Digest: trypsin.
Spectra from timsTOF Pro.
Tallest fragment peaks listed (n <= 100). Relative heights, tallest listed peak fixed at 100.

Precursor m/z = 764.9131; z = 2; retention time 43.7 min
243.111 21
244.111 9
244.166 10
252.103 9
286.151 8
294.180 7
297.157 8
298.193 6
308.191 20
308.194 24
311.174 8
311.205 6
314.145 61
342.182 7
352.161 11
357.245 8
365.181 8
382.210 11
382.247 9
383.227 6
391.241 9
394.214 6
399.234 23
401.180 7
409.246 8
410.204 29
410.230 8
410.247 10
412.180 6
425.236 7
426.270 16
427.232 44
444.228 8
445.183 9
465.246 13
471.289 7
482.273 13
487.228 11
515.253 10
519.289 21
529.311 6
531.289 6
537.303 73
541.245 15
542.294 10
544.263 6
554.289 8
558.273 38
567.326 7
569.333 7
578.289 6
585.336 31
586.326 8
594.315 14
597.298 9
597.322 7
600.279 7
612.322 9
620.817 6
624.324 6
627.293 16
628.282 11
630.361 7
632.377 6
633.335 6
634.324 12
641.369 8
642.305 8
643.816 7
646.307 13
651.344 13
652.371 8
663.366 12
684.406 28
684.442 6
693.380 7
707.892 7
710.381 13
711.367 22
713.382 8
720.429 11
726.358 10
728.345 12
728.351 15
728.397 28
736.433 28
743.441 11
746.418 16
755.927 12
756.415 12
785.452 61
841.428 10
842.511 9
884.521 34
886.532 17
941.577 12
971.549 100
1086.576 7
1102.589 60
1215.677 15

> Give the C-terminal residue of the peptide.
Lysine [K].

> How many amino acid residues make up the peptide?
Residues: 15.

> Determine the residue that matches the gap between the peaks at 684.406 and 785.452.
The residue matching the gap of 101.046 is threonine (T), residue mass 101.048.

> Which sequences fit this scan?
{"NAGALMSVTVNNIPK": "99%"}

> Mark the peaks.
971.55 y9
314.15 b4
785.45 y7
1102.59 y10
427.23 b5
558.27 b6
884.52 y8
585.34 y5
410.20 b5-NH3
684.41 y6
399.23 a5
243.11 b3
627.29 b7-H2O
1215.68 y11
541.25 b6-NH3
663.37 y13-H2O^2
628.28 b7-NH3
726.36 b8-H2O
244.17 y2
286.15 a4
357.25 y3
707.89 y14^2
471.29 y4